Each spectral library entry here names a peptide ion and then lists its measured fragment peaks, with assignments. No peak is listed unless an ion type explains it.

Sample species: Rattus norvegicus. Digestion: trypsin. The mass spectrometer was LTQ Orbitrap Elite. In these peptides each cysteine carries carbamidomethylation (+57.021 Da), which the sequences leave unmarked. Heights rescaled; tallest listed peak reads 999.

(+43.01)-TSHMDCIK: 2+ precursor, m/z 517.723
110.071	852	Imm-H
129.103	609	y1-H2O
130.087	526	y1-NH3
133.043	271	Imm-C(cam)
145.061	183	b1
147.113	849	y1
197.104	174	int. SH-CO
214.083	117	b2-H2O
225.098	318	int. SH
260.198	175	y2
276.065	80	int. DC
341.158	184	a3
369.152	263	b3
384.133	102	int. HMD
402.181	946	y6++
407.106	310	int. MDC
420.228	256	y3
436.692	99	y7-H2O++
445.697	579	y7++
471.168	90	int. SHMD
500.193	127	b4
509.210	149	prec-NH3++
535.256	413	y4
544.164	152	int. HMDC
615.220	375	b5
666.296	999	y5
747.255	195	a6
775.249	350	b6
803.356	415	y6
890.390	210	y7
ID confidence: 90%